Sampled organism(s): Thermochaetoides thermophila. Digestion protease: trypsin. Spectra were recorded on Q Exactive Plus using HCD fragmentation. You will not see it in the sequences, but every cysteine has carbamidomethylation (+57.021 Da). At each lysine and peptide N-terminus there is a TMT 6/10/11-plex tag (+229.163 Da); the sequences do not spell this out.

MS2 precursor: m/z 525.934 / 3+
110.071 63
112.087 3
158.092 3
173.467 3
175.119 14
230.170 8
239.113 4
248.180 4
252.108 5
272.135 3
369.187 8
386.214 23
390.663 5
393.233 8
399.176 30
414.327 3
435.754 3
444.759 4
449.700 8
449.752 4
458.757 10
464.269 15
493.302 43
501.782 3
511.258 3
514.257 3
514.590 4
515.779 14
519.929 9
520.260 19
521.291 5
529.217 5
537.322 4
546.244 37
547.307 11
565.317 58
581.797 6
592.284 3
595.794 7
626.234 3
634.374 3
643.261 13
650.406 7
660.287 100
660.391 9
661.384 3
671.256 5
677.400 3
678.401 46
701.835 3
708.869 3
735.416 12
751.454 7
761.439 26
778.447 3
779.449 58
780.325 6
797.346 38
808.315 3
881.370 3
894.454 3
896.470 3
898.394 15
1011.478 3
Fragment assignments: y5 = 660.287; immonium H = 110.071; b5 = 779.449; b3 = 565.317; b4 = 678.401; y6 = 797.346; y4 = 546.244; y6^2+ = 399.176; b5-H2O = 761.439; y3 = 386.214; prec-NH3^3+ = 520.260; b2 = 464.269; y7 = 898.394; y1 = 175.119; b7^2+ = 515.779; y5-NH3 = 643.261; b3-H2O = 547.307; b6^2+ = 458.757; prec-H2O^3+ = 519.929; b4-H2O = 660.391; b1 = 393.233; y3-NH3 = 369.187; tag ion = 230.170; y7^2+ = 449.700; b8^2+ = 595.794; a4 = 650.406; a5 = 751.454; y6-NH3 = 780.325; int(HN) = 252.108; y6-NH3^2+ = 390.663; y4-NH3 = 529.217; b6-H2O^2+ = 449.752; int(TH) = 239.113; a3 = 537.322; y8 = 1011.478; y7-NH3 = 881.370; y10^2+ = 592.284; y2-NH3 = 272.135; immonium R-NH3 = 112.087; y1-NH3 = 158.092
Putative peptide: YATLTHNCPNR, 0.99
Calculated mass: 1574.7827 Da; Intensity explained: 85%; Protein: Dipeptidase (CTHT_0029230, G0S835); Protein positions: 221-231; Protein's organism: Chaetomium thermophilum; Precursor neutral mass: 1574.780 Da; Order taken from the database: P9-N10